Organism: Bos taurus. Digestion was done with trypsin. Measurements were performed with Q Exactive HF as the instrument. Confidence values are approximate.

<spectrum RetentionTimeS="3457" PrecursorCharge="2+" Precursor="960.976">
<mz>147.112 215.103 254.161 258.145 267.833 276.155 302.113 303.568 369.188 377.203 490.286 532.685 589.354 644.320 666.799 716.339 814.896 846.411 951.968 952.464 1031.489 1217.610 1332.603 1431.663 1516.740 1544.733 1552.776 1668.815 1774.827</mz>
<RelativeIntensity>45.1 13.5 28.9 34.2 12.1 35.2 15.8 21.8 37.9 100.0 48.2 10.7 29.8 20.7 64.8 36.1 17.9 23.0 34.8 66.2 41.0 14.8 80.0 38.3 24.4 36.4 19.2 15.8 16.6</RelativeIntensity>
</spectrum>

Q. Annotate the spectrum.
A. 147.112 [y1], 276.155 [y2], 377.203 [y3], 490.286 [y4], 589.354 [y5], 1552.776 [y13], 254.161 [b2], 369.188 [b3], 644.320 [b5], 846.411 [b7], 1031.489 [b9], 1332.603 [b11], 666.799 [b11²⁺], 1431.663 [b12], 716.339 [b12²⁺], 1544.733 [b13], 1774.827 [b15], 258.145 [y2-H2O], 814.896 [b14-NH3²⁺], 951.968 [precursor-H2O²⁺], 952.464 [precursor-NH3²⁺], 215.103 [internal DV], 302.113 [internal WD]

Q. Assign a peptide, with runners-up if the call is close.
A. RPDFQTTGQWDVITEK
Reliability: 99%

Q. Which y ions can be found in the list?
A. y1, y2, y3, y4, y5 and y13.

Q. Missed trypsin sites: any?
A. It has none.

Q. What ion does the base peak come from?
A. Peak m/z 377.203 -> y3: the last 3 residues (TEK), charge 1+.

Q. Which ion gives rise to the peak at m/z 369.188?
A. Ion: b3. m/z: 369.188. Corresponds to the first 3 residues (RPD), charge 1+.